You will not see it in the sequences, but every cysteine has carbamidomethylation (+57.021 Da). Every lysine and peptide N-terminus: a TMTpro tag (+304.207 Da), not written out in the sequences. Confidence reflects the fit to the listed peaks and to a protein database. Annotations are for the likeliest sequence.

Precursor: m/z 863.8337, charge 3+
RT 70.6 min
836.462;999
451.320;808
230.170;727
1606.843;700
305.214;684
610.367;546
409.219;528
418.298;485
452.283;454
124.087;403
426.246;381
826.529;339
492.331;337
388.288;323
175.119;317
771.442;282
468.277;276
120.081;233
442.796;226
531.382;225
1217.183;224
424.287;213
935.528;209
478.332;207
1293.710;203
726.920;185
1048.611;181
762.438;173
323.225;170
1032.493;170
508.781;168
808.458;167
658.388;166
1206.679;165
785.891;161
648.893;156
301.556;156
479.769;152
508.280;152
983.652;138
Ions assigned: 836.462 (y8) | 1606.843 (y16) | 305.214 (tag ion) | 610.367 (y6) | 409.219 (y4-NH3) | 452.283 (b1) | 426.246 (y4) | 492.331 (b3(2+)) | 175.119 (y1) | 771.442 (b9(2+)) | 120.081 (immonium F) | 442.796 (b2(2+)) | 424.287 (a1) | 935.528 (y9) | 1293.710 (y13) | 726.920 (b8-H2O(2+)) | 1048.611 (y10) | 762.438 (b9-H2O(2+)) | 1206.679 (y12) | 648.893 (b6(2+)) | 508.280 (PELAP internal) | 983.652 (b3)
Proposed sequence: FKVPSESSALVPELAPGPR [very high, 99%]
Modified residues: only the fixed ones | Formula: C106[13C]14H195N25[15N]4O33 | Precursor mass error: -1.2 ppm | Bond coverage: 11 of 18 | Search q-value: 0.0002 | Residues the ladder does not order: P4-E6, S8-A9, P12-E13, L14-A15, P16-P18

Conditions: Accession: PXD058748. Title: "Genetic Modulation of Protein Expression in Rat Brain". Derived from Rattus norvegicus. Proteolytic enzyme: trypsin. Instrument: Orbitrap Fusion, HCD.